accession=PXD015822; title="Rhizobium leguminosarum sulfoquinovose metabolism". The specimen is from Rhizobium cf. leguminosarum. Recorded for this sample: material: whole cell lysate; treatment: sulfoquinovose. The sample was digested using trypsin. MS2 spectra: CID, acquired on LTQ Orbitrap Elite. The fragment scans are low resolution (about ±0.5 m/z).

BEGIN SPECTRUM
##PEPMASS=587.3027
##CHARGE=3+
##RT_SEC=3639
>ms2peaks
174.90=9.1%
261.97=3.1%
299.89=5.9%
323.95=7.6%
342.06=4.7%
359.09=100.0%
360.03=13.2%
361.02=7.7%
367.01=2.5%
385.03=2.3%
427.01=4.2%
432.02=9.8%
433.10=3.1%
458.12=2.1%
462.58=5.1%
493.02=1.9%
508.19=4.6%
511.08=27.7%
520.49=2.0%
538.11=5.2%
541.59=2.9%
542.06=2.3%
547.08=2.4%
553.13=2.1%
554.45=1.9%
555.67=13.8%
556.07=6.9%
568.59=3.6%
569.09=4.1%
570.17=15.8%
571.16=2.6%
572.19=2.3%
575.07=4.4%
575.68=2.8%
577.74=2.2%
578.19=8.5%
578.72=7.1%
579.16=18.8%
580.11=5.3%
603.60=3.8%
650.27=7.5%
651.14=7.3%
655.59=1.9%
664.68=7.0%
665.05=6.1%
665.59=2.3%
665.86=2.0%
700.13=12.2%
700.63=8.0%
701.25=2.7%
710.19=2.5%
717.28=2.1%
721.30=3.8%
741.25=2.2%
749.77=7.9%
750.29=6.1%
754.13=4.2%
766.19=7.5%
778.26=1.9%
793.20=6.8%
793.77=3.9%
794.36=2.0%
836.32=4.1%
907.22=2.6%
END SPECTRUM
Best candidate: DKVPDQAVADAAFAVSR
Confidence in the match: 0.99
Elemental formula: C76H122N22O26
Calculated mass: 1758.8901 Da
Mass error: -2.2 ppm
Matched intensity: 30%
Bond coverage: 8 of 16
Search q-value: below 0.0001
Identified fragments:
174.90 → y(1)
261.97 → y(2)
432.02 → y(4)
433.10 → y(4) isotope
511.08 → b(10)-H2O^2+
538.11 → b(5)-NH3
555.67 → b(11)^2+
579.16 → y(5)
580.11 → y(5) isotope
650.27 → y(6)
664.68 → b(13)^2+
700.13 → b(14)^2+ or y(14)-H2O^2+
721.30 → y(7)
754.13 → b(7)
836.32 → y(8)